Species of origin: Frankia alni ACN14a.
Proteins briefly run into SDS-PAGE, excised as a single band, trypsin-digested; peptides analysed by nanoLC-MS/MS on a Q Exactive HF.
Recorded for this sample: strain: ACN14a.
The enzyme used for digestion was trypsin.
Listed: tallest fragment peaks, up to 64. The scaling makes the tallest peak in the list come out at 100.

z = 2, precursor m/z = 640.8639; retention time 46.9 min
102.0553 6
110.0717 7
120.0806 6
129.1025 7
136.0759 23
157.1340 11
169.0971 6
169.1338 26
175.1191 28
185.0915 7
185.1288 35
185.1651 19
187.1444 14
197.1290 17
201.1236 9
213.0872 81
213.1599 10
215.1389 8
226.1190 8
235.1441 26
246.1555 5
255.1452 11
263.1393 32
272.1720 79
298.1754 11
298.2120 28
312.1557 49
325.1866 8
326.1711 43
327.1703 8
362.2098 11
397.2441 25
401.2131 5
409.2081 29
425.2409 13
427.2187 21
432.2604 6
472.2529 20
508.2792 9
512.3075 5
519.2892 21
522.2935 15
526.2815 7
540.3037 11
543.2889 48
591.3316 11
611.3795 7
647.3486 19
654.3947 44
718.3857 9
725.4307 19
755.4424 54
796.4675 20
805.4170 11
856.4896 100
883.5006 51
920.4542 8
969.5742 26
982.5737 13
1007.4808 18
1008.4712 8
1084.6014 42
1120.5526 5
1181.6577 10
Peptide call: VPDITIVAAEPR - confident, 99%
Precursor error: -0.3 ppm; Backbone bonds with an ion: 10 of 11; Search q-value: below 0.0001
Annotated peaks: y8 856.4896, int. PD 213.0872, y2 272.1720, y7 755.4424, b3 312.1557, y5 543.2889, int. PDI 326.1711, y10 1084.6014, y1 175.1191, y9 969.5742, a2 169.1338, a4 397.2441, int. PDIT 427.2187, y4 472.2529, int. IV-CO 185.1651, b2 197.1290, int. IT-CO 187.1444, b4 425.2409, y11²⁺ 591.3316, int. PDITI 540.3037, y2-NH3 255.1452, y11 1181.6577, int. IV 213.1599, b5-H2O 508.2792, int. IT 215.1389, int. PD-CO 185.0915, E immonium 102.0553, y3 401.2131
Likely co-fragmented peptide: VYVLTGPALSDSAQSSVAR [z=3] - y2 246.1555, b2 263.1393, b3 362.2098, y4 432.2604, y5 519.2892, y6 647.3486, y7 718.3857, y8 805.4170, y10 1007.4808